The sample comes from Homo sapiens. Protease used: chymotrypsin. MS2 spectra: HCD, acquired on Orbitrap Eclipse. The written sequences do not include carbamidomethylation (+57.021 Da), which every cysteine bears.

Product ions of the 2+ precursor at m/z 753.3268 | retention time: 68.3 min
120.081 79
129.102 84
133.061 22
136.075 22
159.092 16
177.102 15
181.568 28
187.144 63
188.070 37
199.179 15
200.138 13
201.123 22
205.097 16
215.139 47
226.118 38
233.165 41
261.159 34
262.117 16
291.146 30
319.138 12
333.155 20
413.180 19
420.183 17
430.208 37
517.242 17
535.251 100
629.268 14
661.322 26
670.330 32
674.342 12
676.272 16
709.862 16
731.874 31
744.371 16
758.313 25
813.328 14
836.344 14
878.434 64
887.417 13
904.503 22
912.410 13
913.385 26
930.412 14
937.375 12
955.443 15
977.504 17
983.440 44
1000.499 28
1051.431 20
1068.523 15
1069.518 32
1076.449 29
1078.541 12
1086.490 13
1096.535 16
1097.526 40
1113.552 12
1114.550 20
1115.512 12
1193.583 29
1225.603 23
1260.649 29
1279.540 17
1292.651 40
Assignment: GGGFEQEAHYPQW - very strong
Mods: none
Elemental formula: C69H88N18O21
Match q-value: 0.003
Protein: Myotubularin-related protein 9 (MTMR9, Q96QG7)
Residues: 249-261
Species: Homo sapiens
Observed mass: 1504.639 Da
Peptide ends: one end was not made by the enzyme
Order not shown by the fragments: G1-F4, E5-Q6, E7-H9
Fragment annotation:
120.081 79 Imm-F
129.102 84 none
133.061 22 none
136.075 22 Imm-Y
159.092 16 Imm-W
177.102 15 none
181.568 28 none
187.144 63 none
188.070 37 none
199.179 15 none
200.138 13 none
201.123 22 none
205.097 16 y1
215.139 47 none
226.118 38 none
233.165 41 none
261.159 34 none
262.117 16 none
291.146 30 a4
319.138 12 b4
333.155 20 y2
413.180 19 y3-NH3
420.183 17 none
430.208 37 y3
517.242 17 none
535.251 100 none
629.268 14 none
661.322 26 none
670.330 32 none
674.342 12 none
676.272 16 none
709.862 16 none
731.874 31 none
744.371 16 none
758.313 25 b8-H2O
813.328 14 none
836.344 14 none
878.434 64 none
887.417 13 none
904.503 22 none
912.410 13 y7-H2O
913.385 26 b9
930.412 14 y7
937.375 12 none
955.443 15 none
977.504 17 none
983.440 44 none
1000.499 28 none
1051.431 20 none
1068.523 15 none
1069.518 32 none
1076.449 29 b10
1078.541 12 none
1086.490 13 none
1096.535 16 none
1097.526 40 none
1113.552 12 none
1114.550 20 none
1115.512 12 none
1193.583 29 none
1225.603 23 none
1260.649 29 none
1279.540 17 none
1292.651 40 none